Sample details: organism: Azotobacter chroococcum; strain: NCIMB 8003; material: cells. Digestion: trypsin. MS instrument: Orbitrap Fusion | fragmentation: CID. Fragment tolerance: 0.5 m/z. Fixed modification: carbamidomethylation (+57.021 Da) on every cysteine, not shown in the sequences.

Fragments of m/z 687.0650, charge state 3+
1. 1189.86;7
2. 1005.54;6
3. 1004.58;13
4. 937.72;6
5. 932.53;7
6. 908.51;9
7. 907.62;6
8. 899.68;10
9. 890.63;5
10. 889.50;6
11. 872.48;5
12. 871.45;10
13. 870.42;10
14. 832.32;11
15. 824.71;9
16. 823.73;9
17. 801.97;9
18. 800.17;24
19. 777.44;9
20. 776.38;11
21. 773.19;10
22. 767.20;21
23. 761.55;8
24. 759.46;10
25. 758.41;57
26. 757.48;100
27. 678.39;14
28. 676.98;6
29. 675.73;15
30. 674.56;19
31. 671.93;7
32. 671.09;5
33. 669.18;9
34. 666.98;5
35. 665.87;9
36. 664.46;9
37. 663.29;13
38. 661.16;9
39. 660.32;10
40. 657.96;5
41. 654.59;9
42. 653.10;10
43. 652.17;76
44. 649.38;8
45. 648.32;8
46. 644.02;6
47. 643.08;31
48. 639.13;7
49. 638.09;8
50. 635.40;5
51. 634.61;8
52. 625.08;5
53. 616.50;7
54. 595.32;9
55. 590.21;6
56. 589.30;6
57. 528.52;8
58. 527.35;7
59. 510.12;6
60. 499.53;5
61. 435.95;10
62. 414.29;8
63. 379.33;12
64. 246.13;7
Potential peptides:
1. VSNLLGKYEGKLPATIEAR 0.99
Formula: C92H155N25O28
Monoisotopic mass: 2058.1473 Da
Explained intensity: 54%
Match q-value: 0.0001
Order not fixed by the main ion series: V1-L4, G6-K7, Y8-E9, G10-K11, T15-E17, A18-R19
Assigned peaks:
1. 1189.86;7 (n/a)
2. 1005.54;6 (b9 M+1)
3. 1004.58;13 (b9)
4. 937.72;6 (n/a)
5. 932.53;7 (n/a)
6. 908.51;9 (n/a)
7. 907.62;6 (b17++)
8. 899.68;10 (n/a)
9. 890.63;5 (n/a)
10. 889.50;6 (n/a)
11. 872.48;5 (n/a)
12. 871.45;10 (n/a)
13. 870.42;10 (y8)
14. 832.32;11 (n/a)
15. 824.71;9 (n/a)
16. 823.73;9 (y15++)
17. 801.97;9 (n/a)
18. 800.17;24 (n/a)
19. 777.44;9 (n/a)
20. 776.38;11 (n/a)
21. 773.19;10 (n/a)
22. 767.20;21 (y14++)
23. 761.55;8 (n/a)
24. 759.46;10 (n/a)
25. 758.41;57 (y7 M+1)
26. 757.48;100 (y7)
27. 678.39;14 (n/a)
28. 676.98;6 (n/a)
29. 675.73;15 (n/a)
30. 674.56;19 (y12++)
31. 671.93;7 (n/a)
32. 671.09;5 (n/a)
33. 669.18;9 (n/a)
34. 666.98;5 (n/a)
35. 665.87;9 (n/a)
36. 664.46;9 (n/a)
37. 663.29;13 (n/a)
38. 661.16;9 (n/a)
39. 660.32;10 (y6)
40. 657.96;5 (n/a)
41. 654.59;9 (n/a)
42. 653.10;10 (n/a)
43. 652.17;76 (b12++)
44. 649.38;8 (n/a)
45. 648.32;8 (n/a)
46. 644.02;6 (n/a)
47. 643.08;31 (b12-H2O++)
48. 639.13;7 (n/a)
49. 638.09;8 (n/a)
50. 635.40;5 (n/a)
51. 634.61;8 (n/a)
52. 625.08;5 (n/a)
53. 616.50;7 (n/a)
54. 595.32;9 (b11++)
55. 590.21;6 (n/a)
56. 589.30;6 (y5)
57. 528.52;8 (y10++)
58. 527.35;7 (b5)
59. 510.12;6 (n/a)
60. 499.53;5 (n/a)
61. 435.95;10 (y8++)
62. 414.29;8 (b4)
63. 379.33;12 (y7++)
64. 246.13;7 (y2)